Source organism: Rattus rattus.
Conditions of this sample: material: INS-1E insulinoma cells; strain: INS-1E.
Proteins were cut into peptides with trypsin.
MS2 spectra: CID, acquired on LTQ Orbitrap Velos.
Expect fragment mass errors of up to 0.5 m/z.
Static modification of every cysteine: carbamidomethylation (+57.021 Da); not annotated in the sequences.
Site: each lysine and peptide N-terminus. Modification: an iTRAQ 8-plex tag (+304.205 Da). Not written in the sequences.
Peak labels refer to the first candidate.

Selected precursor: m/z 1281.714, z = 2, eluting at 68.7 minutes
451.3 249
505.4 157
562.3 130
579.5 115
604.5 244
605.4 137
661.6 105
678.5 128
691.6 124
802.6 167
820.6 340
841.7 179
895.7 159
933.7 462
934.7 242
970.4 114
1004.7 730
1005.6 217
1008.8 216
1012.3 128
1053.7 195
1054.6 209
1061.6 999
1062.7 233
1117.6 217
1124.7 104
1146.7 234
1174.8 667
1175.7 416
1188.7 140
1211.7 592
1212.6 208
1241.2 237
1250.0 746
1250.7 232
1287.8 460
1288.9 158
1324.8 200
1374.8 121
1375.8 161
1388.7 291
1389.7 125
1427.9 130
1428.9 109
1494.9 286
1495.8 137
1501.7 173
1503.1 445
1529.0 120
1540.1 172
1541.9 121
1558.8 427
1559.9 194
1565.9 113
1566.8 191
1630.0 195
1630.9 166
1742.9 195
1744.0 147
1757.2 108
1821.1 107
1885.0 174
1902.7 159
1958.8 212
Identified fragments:
ion	m/z
y1	451.3
b2	505.4
y2-NH3	562.3
y2	579.5
b3	604.5
y3	678.5
b4	691.6
b5-H2O	802.6
b5	820.6
y4	841.7
b6	933.7
b6 isotope	934.7
y5	970.4
b7	1004.7
b7 isotope	1005.6
b8	1061.6
b8 isotope	1062.7
y6	1117.6
b9	1174.8
b9 isotope	1175.7
y7	1188.7
b10	1287.8
b10 isotope	1288.9
b11	1374.8
y9	1388.7
y9 isotope	1389.7
b12-H2O	1427.9
b12-H2O isotope	1428.9
y10	1501.7
y11-NH3	1541.9
y11	1558.8
y11 isotope	1559.9
y12	1630.0
y12 isotope	1630.9
y13	1742.9
y13 isotope	1744.0
b15	1885.0
Likeliest peptide: SIVSELAGLLSAM[+15.9949]EYVQK
Conf.: 99%
Mods: oxidation on M13 | Chemical formula: C100[13C]14H192N26[15N]2O35S | Calculated monoisotopic mass: 2561.4236 Da | Matched intensity: 62% | Source protein: Signal transducer and activator of transcription 3 (Stat3, P52631) | Location: 216-233 | Measured neutral mass: 2561.413 Da | Residues whose order the peaks leave open: S1-I2